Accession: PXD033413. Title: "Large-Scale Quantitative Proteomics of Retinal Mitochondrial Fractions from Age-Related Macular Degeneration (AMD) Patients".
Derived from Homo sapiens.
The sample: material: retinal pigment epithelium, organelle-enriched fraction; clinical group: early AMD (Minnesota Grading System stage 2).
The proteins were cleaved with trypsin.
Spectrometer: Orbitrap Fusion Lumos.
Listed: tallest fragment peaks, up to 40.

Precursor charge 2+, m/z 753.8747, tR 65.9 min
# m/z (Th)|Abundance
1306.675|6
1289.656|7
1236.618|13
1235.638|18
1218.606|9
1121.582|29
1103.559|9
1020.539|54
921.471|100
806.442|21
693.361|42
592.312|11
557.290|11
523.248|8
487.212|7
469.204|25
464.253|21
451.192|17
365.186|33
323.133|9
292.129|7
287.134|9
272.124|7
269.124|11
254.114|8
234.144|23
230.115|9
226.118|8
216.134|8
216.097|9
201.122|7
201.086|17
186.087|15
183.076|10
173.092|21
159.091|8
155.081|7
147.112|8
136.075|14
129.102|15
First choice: EAANTVDITQVMSK
Est. probability: 99%
Runners-up: n/a
Monoisotopic mass: 1505.7396 Da; Precursor error: -3.1 ppm; Explained intensity: 84%; Backbone bonds with an ion: 12 of 13; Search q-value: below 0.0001; Taxon: Homo sapiens; Neutral mass: 1505.735 Da
Peak labels:
921.471	y8
1020.539	y9
693.361	y6
365.186	y3
1121.582	y10
469.204	b5-H2O
234.144	y2
806.442	y7
464.253	y4
173.092	a2
1235.638	y11
201.086	b2
186.087	int. AN
129.102	y1-H2O
592.312	y5
269.124	int. ANT-H2O
183.076	b2-H2O
1218.606	y11-NH3
230.115	int. TQ
287.134	int. ANT
216.097	int. NT
147.112	y1
254.114	b3-H2O
216.134	y2-H2O
272.124	b3
1289.656	y12-NH3
201.122	int. TV
487.212	b5
1306.675	y12